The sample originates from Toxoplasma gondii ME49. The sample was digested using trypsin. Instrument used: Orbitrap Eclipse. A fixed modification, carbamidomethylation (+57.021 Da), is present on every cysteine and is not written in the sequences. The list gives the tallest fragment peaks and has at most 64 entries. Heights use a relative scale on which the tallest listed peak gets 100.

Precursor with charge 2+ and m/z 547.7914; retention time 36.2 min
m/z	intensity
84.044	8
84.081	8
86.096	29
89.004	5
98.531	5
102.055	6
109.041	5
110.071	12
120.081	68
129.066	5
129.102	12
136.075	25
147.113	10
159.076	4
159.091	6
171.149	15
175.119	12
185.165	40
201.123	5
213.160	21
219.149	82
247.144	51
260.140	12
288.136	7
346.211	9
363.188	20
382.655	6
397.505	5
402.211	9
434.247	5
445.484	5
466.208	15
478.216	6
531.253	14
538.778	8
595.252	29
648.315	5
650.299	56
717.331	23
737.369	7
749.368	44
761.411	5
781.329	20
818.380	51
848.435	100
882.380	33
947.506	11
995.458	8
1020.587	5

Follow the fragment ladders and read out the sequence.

Precursor record: m/z 547.7914 | charge 2+ | neutral mass 1093.568 Da.

y series, reading in from the C-terminus, initial value water plus a proton (19.018):
y1 147.113: +128.095 = K
y3 363.188: +216.075 = tentatively D + T, or E + S, order unknown
y4 478.216: +115.028 = D
y6 650.299: +172.083 = tentatively A + T, order unknown
y7 749.368: +99.069 = V
y8 848.435: +99.067 = V
y9 947.506: +99.071 = V
Interval from the last y ion to the full peptide (MH+): 147.07 = F

b series, read from the N-terminus, starting from a proton (1.007):
b2 247.144: +246.137 = tentatively F + V, order unknown
b3 346.211: +99.067 = V

These steps get as far as FVVV(172.083 Da)D(216.075 Da)K, leaving the gaps open.

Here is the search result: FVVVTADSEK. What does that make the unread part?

TA accounts for the 172.083 gap (calc. 172.085).
SE accounts for the 216.075 gap (calc. 216.075).
The whole peptide comes to 1093.566 Da, against 1093.568 measured.

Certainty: confident
Peak assignments: y8+ (848.435), a2+ (219.149), Imm-F (120.081), y6+ (650.299), b2+ (247.144), y7+ (749.368), y3+ (363.188), y1-H2O+ (129.102), y9+ (947.506), y1+ (147.113), b3+ (346.211), Imm-E-H2O (84.044), Imm-K-NH3 (84.081), Imm-E (102.055), y4+ (478.216), int. VT (201.123)